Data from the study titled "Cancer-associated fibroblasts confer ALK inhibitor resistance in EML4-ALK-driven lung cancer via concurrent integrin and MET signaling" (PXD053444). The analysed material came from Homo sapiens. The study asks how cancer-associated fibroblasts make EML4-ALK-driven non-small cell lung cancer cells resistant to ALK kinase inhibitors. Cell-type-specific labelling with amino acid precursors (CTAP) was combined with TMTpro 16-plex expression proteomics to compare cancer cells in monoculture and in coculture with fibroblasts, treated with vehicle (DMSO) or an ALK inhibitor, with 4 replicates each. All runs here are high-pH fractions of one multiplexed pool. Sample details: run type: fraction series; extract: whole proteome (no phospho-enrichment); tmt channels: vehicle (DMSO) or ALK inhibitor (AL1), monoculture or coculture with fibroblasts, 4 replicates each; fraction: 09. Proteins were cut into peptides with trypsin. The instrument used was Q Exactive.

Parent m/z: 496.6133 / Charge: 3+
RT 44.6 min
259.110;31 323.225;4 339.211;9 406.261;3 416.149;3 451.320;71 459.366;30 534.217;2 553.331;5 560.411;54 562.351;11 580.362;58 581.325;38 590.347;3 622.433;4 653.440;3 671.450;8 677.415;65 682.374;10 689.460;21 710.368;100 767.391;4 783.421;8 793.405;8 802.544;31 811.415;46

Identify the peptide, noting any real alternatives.
[+304.2071]-EFETPEK[+304.2071]
Match confidence: 0.98

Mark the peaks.
339.211: y3²⁺
406.261: a1
451.320: y1
553.331: a2
562.351: y2-H2O
580.362: y2
581.325: b2
677.415: y3
682.374: a3
710.368: b3
783.421: a4
793.405: b4-H2O
811.415: b4